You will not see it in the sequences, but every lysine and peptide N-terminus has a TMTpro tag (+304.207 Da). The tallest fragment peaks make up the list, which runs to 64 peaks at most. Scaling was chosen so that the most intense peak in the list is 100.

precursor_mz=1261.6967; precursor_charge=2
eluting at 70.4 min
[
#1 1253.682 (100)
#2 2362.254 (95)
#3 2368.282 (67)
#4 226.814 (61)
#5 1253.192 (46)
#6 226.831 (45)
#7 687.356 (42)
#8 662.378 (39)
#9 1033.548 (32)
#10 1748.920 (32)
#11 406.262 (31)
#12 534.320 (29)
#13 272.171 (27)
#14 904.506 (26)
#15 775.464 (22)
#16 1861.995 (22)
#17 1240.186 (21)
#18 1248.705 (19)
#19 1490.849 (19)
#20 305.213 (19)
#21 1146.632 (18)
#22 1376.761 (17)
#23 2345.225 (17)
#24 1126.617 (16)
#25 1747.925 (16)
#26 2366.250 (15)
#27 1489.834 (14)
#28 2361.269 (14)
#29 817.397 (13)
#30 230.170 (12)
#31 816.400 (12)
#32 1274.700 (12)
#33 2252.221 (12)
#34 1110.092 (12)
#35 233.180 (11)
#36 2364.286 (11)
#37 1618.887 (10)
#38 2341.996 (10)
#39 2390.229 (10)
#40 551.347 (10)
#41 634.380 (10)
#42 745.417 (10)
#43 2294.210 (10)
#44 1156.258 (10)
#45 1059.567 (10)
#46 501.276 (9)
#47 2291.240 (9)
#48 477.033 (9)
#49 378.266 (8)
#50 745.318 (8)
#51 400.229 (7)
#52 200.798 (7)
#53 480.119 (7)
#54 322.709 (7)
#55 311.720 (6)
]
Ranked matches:
* TQQIEELQKEWTQPR - 0.99
Modified residues: only the fixed ones; Molecular formula: C99[13C]14H182N26[15N]4O34; Explained intensity: 45%; Cleavages seen: 13 of 14; Stretches of unproven order: P14-R15
Fragment ions: 272.171 (y2), 305.213 (tag ion), 378.266 (a1), 400.229 (y3), 406.262 (b1), 501.276 (y4), 534.320 (b2), 634.380 (a3), 662.378 (b3), 687.356 (y5), 775.464 (b4), 816.400 (y6), 817.397 (y6 13C), 904.506 (b5), 1033.548 (b6), 1146.632 (b7), 1248.705 (y7), 1253.192 (precursor-NH3++), 1274.700 (b8), 1376.761 (y8), 1489.834 (y9), 1490.849 (y9 13C), 1618.887 (y10), 1747.925 (y11), 1748.920 (y11 13C)

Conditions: Cleaved with trypsin. Spectrometer: Orbitrap Fusion Lumos.